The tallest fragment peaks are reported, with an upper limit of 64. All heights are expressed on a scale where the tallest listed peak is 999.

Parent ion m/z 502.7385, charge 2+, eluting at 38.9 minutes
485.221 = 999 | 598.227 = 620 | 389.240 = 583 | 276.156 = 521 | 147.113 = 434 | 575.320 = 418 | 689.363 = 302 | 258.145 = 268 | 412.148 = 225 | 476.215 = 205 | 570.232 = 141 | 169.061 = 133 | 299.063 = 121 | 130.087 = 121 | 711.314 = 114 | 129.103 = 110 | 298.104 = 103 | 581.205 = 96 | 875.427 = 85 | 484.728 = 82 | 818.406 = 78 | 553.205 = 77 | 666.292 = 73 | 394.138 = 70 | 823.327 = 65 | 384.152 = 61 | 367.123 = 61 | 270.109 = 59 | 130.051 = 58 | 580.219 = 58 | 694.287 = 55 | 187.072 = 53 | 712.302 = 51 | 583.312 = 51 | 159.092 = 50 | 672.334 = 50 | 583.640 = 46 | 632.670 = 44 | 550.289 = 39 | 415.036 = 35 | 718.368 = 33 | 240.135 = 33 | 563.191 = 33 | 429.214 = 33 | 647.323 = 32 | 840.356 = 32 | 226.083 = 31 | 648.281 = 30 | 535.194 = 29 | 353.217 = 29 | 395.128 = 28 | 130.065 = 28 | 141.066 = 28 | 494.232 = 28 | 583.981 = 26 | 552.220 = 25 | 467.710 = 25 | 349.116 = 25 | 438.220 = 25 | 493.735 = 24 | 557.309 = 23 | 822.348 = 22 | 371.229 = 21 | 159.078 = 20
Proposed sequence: EGQ[Deamidated]NWLEK, 99%
Precursor error: +1.4 ppm; Cleavages seen: 7 of 7; From protein: Signal peptidase complex catalytic subunit SEC11C (SEC11C, Q9BY50); Residues: 140-147; Taxon: Homo sapiens; Precursor neutral mass: 1003.462 Da
Annotated peaks:
mz,ion
129.10,y1-H2O
130.09,y1-NH3
147.11,y1
159.08,a2
159.09,imm. W
169.06,b2-H2O
187.07,b2
258.15,y2-H2O
276.16,y2
298.10,b3-H2O
371.23,y3-H2O
389.24,y3
412.15,b4-H2O
429.21,y7-H2O++
438.22,y7++
493.74,parent-H2O++
494.23,parent-H2O++ 13C
557.31,y4-H2O
575.32,y4
598.23,b5-H2O
672.33,y5-NH3
689.36,y5
711.31,b6-H2O
712.30,b6-NH3
818.41,y6
840.36,b7-H2O
875.43,y7

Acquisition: Sampled organism(s): Homo sapiens. Peptides were produced with trypsin as the protease. The fragments were produced by HCD.